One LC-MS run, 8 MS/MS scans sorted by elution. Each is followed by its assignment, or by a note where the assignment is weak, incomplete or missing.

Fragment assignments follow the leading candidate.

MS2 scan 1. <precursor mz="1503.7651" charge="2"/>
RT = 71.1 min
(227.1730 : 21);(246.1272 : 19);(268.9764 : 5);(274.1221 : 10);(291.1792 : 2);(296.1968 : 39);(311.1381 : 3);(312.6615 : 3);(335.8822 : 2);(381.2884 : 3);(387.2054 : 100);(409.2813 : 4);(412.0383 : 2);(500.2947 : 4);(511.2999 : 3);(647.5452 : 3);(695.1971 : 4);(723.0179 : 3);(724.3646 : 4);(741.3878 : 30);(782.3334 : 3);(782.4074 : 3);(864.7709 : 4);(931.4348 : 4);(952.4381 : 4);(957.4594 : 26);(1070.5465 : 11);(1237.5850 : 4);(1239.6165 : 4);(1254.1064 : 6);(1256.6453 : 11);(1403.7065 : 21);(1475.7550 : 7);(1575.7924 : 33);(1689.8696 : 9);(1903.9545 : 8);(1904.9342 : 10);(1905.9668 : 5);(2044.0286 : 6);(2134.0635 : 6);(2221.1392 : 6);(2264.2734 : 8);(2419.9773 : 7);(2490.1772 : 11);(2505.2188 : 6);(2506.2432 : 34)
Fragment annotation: 511.2999 -> y4; 741.3878 -> y6 +TE; 957.4594 -> y8 +TD; 1070.5465 -> y9 +I; 1256.6453 -> y11 +SV; 1403.7065 -> y12 +F; 1575.7924 -> y14 +TA; 1904.9342 -> y17 +SEI; 2134.0635 -> y20 +GTA; 2221.1392 -> y21 +S; 2506.2432 -> y24 +PST; 227.1730 -> b2 +LI; 387.2054 -> b3 +C[Carbamidomethyl]; 500.2947 -> b4 +I; 724.3646 -> y6-NH3; 1239.6165 -> y11-NH3; 246.1272 -> int. IC[Carbamidomethyl]-CO; 274.1221 -> int. IC[Carbamidomethyl]
Putative IDs:
#1 LIC[Carbamidomethyl]IPSTSGTASEITAFSVITDTENHIK with an M+1 precursor 90%
Formula: C130H213N33O46S
Share of listed intensity explained: 68%
Protein match: Iron-containing alcohol dehydrogenase (FUT82_07395, A0AAE6IT57)
Observed mass: 3005.516 Da (M+1 peak)

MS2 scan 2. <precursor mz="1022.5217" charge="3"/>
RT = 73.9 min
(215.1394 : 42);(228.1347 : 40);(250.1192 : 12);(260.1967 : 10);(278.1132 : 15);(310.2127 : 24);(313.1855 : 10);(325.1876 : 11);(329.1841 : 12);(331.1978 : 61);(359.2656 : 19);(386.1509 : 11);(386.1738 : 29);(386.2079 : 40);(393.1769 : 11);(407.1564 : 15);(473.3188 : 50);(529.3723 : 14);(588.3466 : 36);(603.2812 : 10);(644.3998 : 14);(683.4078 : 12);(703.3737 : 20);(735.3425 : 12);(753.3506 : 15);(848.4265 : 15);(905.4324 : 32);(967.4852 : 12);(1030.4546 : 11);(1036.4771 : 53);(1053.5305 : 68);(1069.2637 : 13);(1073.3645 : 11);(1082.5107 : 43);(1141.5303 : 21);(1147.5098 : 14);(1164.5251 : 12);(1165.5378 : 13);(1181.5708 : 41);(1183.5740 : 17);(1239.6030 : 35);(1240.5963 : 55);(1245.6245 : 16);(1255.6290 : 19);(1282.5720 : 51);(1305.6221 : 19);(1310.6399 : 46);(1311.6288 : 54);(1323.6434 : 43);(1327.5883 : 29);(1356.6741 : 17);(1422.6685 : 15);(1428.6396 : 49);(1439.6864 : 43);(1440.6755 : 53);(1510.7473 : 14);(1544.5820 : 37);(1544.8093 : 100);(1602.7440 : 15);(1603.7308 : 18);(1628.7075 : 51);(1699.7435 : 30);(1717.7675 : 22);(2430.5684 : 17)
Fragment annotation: 473.3188 -> y4; 588.3466 -> y5 +D; 703.3737 -> y6 +D; 905.4324 -> y8 +SD; 1036.4771 -> y9 +M; 1164.5251 -> y10 +Q; 1327.5883 -> y11 +Y; 1428.6396 -> y12 +T; 1628.7075 -> y14 +AE; 1699.7435 -> y15 +A; 1141.5303 -> y20^2; 215.1394 -> b2 +LT; 683.4078 -> b7; 1147.5098 -> y10-NH3; 325.1876 -> b4-H2O; 313.1855 -> int. QLA; 393.1769 -> int. TYQ; 1165.5378 -> y10 M+1
Putative IDs:
#1 LTAGLNLVNLNQLAAETYQMSDDDGKIR with an M+2 precursor 90%
Formula: C130H215N37O46S
Share of listed intensity explained: 28%
Observed mass: 3064.543 Da (M+2 peak)

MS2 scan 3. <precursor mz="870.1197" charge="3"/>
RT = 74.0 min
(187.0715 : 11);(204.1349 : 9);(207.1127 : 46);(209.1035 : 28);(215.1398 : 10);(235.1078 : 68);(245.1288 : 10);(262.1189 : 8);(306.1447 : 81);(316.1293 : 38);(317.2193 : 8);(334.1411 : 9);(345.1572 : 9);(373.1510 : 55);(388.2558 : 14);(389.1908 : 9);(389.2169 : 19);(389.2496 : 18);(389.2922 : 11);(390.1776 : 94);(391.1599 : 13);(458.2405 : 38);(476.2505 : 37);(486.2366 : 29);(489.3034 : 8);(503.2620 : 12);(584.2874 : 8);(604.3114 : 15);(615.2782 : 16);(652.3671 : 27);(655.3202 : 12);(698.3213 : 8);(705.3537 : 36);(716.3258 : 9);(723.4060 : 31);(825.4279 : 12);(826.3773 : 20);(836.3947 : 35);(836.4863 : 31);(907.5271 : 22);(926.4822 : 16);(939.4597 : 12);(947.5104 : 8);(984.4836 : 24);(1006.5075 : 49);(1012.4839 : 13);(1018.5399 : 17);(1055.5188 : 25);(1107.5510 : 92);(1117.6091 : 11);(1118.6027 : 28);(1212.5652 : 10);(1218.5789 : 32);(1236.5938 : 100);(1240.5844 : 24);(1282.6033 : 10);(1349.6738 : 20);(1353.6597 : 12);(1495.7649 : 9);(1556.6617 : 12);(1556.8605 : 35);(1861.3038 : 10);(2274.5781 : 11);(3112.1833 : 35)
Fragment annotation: 204.1349 -> y2 +GK; 317.2193 -> y3 +L; 388.2558 -> y4 +A; 489.3034 -> y5 +T; 652.3671 -> y6 +Y; 723.4060 -> y7 +A; 836.4863 -> y8 +L; 907.5271 -> y9 +A; 235.1078 -> b2 +SF; 306.1447 -> b3 +A; 207.1127 -> a2
Putative IDs:
#1 SFALPFIHDSELTGNAALAYTALGK with an M+1 precursor 85%
#2 SFALPFIHDSELTGN[Deamidated]AALAYTALGK 5%
Formula: C120H183N29O36
Share of listed intensity explained: 22%
Protein match: Carbohydrate kinase, FGGY family protein (FUT82_04330, A0A0B7GVZ8)
Observed mass: 2607.337 Da (M+1 peak)

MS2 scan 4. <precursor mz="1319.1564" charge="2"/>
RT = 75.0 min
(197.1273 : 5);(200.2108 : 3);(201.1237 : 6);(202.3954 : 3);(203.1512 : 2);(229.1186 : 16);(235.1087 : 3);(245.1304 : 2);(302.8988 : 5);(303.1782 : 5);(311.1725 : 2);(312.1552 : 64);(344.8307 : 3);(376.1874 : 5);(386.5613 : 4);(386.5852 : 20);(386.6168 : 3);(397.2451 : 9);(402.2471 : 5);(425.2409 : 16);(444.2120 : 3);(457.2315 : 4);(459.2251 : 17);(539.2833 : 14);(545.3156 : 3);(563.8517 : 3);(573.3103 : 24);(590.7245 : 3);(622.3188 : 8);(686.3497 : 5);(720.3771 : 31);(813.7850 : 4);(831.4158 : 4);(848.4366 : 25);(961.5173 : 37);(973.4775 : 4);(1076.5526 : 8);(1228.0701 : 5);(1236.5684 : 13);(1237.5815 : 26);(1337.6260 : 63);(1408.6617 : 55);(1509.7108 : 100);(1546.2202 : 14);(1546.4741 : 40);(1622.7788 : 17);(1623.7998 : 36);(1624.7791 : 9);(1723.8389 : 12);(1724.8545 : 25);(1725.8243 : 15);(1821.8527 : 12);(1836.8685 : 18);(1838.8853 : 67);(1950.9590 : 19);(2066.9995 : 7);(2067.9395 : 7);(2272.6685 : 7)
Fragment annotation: 303.1782 -> y2 +QR; 402.2471 -> y3 +V; 573.3103 -> y5 +GN; 720.3771 -> y6 +F; 848.4366 -> y7 +Q; 961.5173 -> y8 +I; 1076.5526 -> y9 +D; 1236.5684 -> y10 +C[Carbamidomethyl]; 1337.6260 -> y11 +T; 1408.6617 -> y12 +A; 1509.7108 -> y13 +T; 1622.7788 -> y14 +L; 1723.8389 -> y15 +T; 1950.9590 -> y17 +IN; 229.1186 -> b2 +VE; 376.1874 -> b3 +F; 831.4158 -> y7-NH3; 201.1237 -> a2; 197.1273 -> int. PV; 245.1304 -> int. FP; 312.1552 -> int. PVD; 425.2409 -> int. PVDI; 444.2120 -> int. DINT; 459.2251 -> int. FPVD; 539.2833 -> int. PVDIN; 1724.8545 -> y15 M+1
Putative IDs:
#1 VEFPVDINTLTATC[Carbamidomethyl]DIQFGNVQR 99%
Formula: C115H181N31O38S
Share of listed intensity explained: 63%
Observed mass: 2636.298 Da

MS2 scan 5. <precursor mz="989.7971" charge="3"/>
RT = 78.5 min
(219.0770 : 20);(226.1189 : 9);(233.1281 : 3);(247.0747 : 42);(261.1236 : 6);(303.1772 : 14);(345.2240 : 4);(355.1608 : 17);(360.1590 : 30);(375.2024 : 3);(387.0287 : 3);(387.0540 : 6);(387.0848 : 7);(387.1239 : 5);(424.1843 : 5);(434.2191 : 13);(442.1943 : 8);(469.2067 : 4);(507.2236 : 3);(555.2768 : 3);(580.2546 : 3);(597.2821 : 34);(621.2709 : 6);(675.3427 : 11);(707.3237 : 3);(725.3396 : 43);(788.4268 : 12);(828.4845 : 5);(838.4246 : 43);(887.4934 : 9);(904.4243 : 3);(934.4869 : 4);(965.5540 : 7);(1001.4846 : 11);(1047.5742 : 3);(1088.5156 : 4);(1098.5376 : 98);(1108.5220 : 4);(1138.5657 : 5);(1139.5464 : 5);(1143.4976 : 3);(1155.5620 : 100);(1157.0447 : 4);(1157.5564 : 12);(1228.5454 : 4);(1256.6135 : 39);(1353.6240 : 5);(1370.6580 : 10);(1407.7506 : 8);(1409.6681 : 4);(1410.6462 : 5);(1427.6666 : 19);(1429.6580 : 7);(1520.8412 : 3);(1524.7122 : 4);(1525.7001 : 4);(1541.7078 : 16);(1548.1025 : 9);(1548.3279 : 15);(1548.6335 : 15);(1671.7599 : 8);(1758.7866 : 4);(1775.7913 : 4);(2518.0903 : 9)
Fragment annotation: 303.1772 -> y3 +GAR; 434.2191 -> y4 +M; 597.2821 -> y5 +Y; 725.3396 -> y6 +Q; 838.4246 -> y7 +L; 1001.4846 -> y8 +Y; 1098.5376 -> y9 +P; 1155.5620 -> y10 +G; 1256.6135 -> y11 +T; 1370.6580 -> y12 +N; 1427.6666 -> y13 +G; 1541.7078 -> y14 +N; 247.0747 -> b2 +DM; 360.1590 -> b3 +L; 507.2236 -> b4 +F; 621.2709 -> b5 +N; 580.2546 -> y5-NH3; 1353.6240 -> y12-NH3; 1409.6681 -> y13-H2O; 1410.6462 -> y13-NH3; 1671.7599 -> y15-NH3; 1758.7866 -> y16-NH3; 1108.5220 -> y20-NH3^2; 219.0770 -> a2; 233.1281 -> int. PY-CO; 261.1236 -> int. PY; 375.2024 -> int. LFN
Putative IDs:
#1 DMLFNP[Oxidation]QESLSFNGNTGPYLQYMGAR with an M+1 precursor 90%
Formula: C130H192N34O42S2
Share of listed intensity explained: 71%
Protein match: Arginine--tRNA ligase (argS, A0AAE6IVN8)
Observed mass: 2966.369 Da (M+1 peak)

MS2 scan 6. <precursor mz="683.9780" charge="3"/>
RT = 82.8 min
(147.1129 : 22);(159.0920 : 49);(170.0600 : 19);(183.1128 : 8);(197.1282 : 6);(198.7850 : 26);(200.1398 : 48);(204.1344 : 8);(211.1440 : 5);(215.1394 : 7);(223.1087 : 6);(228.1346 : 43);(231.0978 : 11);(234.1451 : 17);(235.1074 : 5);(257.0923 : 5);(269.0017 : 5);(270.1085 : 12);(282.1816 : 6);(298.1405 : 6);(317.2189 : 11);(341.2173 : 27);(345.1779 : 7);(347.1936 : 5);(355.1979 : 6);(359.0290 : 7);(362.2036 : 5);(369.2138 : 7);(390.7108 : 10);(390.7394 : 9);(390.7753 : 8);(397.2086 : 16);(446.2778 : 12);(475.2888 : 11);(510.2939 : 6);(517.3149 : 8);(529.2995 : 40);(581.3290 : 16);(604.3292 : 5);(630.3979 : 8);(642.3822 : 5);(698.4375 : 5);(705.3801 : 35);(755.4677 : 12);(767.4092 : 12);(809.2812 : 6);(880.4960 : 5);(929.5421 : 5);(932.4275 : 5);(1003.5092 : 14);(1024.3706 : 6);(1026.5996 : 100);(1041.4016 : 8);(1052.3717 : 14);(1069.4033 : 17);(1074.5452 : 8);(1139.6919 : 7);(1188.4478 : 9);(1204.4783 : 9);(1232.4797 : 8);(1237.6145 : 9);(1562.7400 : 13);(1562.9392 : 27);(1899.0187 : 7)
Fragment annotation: none
Putative IDs: no peptide assigned
Observed mass: 2048.912 Da

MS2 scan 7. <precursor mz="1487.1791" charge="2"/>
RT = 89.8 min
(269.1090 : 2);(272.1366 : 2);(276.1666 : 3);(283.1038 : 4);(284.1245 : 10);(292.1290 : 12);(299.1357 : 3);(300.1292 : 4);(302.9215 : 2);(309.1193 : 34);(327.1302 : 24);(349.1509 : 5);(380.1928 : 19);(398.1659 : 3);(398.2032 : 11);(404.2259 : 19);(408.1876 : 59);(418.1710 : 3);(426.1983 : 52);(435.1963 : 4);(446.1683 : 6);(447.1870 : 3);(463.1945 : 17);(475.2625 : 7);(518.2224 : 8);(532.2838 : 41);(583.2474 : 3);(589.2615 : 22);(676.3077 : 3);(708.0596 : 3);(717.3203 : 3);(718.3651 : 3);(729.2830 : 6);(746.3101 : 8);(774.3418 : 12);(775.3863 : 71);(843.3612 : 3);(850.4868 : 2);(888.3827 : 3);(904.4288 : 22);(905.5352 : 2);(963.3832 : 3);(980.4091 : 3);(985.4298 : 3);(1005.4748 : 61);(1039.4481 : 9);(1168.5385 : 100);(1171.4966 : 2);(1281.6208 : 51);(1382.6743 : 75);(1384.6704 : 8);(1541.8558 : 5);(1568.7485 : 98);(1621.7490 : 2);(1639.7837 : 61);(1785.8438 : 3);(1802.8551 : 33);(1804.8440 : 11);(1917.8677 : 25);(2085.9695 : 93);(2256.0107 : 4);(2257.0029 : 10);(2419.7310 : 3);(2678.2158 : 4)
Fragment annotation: 276.1666 -> y2 +TR; 404.2259 -> y4 +GA; 475.2625 -> y5 +A; 532.2838 -> y6 +G; 718.3651 -> y7 +W; 775.3863 -> y8 +G; 904.4288 -> y9 +E; 1005.4748 -> y10 +T; 1168.5385 -> y11 +Y; 1281.6208 -> y12 +L; 1382.6743 -> y13 +T; 1568.7485 -> y14 +W; 1639.7837 -> y15 +A; 1802.8551 -> y16 +Y; 1917.8677 -> y17 +D; 2085.9695 -> y19 +PA; 327.1302 -> b4; 426.1983 -> b5 +V; 589.2615 -> b6 +Y; 717.3203 -> b7 +Q; 774.3418 -> b8 +G; 888.3827 -> b9 +N; 985.4298 -> b10 +P; 1171.4966 -> b12 +AD; 309.1193 -> b4-H2O; 408.1876 -> b5-H2O; 1039.4481 -> b11-NH3; 299.1357 -> a4; 398.2032 -> a5; 284.1245 -> int. PAD; 292.1290 -> int. YQ; 300.1292 -> int. QGN; 349.1509 -> int. YQG; 398.1659 -> int. NPAD; 447.1870 -> int. PADY; 463.1945 -> int. YQGN; 518.2224 -> int. PADYA
Putative IDs:
#1 AN[Ammonia-loss]GTVYQGNPADYAWTLYTEGWGAGATR 70%
Observed mass: 2972.344 Da

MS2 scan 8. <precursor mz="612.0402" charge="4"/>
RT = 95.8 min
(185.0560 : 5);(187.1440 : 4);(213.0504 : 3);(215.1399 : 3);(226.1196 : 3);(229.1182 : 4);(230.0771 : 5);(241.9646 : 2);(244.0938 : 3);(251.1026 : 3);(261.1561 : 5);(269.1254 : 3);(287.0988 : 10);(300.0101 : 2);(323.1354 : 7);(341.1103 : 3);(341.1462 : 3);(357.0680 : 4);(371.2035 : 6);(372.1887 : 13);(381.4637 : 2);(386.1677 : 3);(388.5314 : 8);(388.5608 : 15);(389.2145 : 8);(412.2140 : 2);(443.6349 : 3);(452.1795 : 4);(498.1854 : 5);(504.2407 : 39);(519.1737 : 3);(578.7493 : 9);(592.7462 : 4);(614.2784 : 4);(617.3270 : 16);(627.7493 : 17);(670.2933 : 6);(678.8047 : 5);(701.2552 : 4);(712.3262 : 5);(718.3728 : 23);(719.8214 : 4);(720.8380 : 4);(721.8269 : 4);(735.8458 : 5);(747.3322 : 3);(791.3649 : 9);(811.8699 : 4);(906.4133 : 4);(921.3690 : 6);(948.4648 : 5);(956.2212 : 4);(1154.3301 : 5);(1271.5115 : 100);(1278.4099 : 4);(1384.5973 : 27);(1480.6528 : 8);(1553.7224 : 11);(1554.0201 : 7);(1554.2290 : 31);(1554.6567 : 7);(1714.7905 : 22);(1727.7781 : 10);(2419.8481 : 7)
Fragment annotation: 261.1561 -> y2 +NK; 389.2145 -> y3 +Q; 504.2407 -> y4 +D; 617.3270 -> y5 +L; 718.3728 -> y6 +T; 948.4648 -> y8 +TE; 230.0771 -> b2 +DN; 287.0988 -> b3 +G; 386.1677 -> b4 +V; 614.2784 -> b6 +EV; 1271.5115 -> b11; 1384.5973 -> b12 +L; 1727.7781 -> b15 +ITE; 371.2035 -> y3-H2O; 372.1887 -> y3-NH3; 719.8214 -> y12-H2O^2; 1714.7905 -> y14-H2O; 213.0504 -> b2-NH3; 498.1854 -> b5-NH3; 1480.6528 -> b13-NH3; 187.1440 -> int. IT-CO; 215.1399 -> int. IT; 229.1182 -> int. VE; 244.0938 -> int. DQ
Putative IDs:
#1 DNGVEVVYLEDLITETLDQNK + a calcium ion in place of two protons (+37.947 Da) (site open) 90%
Protein match: Arginine deiminase (arcA, A0AAE6IX00)
Observed mass: 2444.132 Da

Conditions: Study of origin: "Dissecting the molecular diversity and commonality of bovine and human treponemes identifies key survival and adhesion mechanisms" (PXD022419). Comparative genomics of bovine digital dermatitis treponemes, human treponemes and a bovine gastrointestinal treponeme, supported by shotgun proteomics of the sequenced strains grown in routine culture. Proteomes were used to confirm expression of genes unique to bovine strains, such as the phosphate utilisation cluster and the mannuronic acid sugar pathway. Conditions of this sample: organism: Treponema phagedenis; material: cell pellet. Protease for the digest: trypsin. Spectrometer: Q Exactive.